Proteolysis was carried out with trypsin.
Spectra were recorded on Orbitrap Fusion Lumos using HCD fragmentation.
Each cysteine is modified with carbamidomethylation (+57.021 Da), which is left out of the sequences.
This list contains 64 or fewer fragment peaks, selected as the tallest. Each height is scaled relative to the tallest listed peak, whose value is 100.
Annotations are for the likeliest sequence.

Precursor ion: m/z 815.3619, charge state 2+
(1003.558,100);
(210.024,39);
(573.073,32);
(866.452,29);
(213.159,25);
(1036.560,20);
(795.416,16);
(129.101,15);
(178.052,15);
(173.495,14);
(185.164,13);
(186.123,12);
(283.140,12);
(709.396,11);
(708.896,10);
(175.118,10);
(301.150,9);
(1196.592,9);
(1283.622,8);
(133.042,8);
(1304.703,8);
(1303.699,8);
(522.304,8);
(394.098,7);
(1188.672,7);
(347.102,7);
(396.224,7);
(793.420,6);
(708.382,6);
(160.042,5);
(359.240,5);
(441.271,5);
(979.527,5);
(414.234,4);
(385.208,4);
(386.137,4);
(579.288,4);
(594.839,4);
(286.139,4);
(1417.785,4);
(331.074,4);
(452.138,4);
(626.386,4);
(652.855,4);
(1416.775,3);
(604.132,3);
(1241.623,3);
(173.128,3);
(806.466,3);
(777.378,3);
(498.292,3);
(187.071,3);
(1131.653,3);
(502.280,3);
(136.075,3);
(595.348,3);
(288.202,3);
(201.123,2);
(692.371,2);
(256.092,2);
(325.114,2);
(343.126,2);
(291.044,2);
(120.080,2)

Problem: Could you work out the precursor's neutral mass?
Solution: Multiplying (m/z − 1.00728) by 2 gives a neutral mass of 1628.709 Da.

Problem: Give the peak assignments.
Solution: y1 +R 175.118, y2 +L 288.202, y3 +A 359.240, y4 +Y 522.304, y5 +W 708.382, y6 +S 795.416, y7 +A 866.452, y8 +L 979.527, y9 +G 1036.560, y10 +C 1196.592, y11 +S 1283.622, b2 +AD 187.071, b3 +C 347.102, imm C(cam) 133.042, imm Y 136.075

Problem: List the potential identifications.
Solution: ADCSCGLASWYALR (99%)

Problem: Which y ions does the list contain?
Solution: y1, y2, y3, y4, y5, y6, y7, y8, y9, y10 and y11.

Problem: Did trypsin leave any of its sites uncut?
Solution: The peptide contains none.

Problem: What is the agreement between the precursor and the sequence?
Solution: Computed m/z 815.3611, giving +1.0 ppm error.

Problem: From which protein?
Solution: Leucine-rich repeat-containing protein 25 (Lrrc25, Q8K1T1), residues 118 to 131.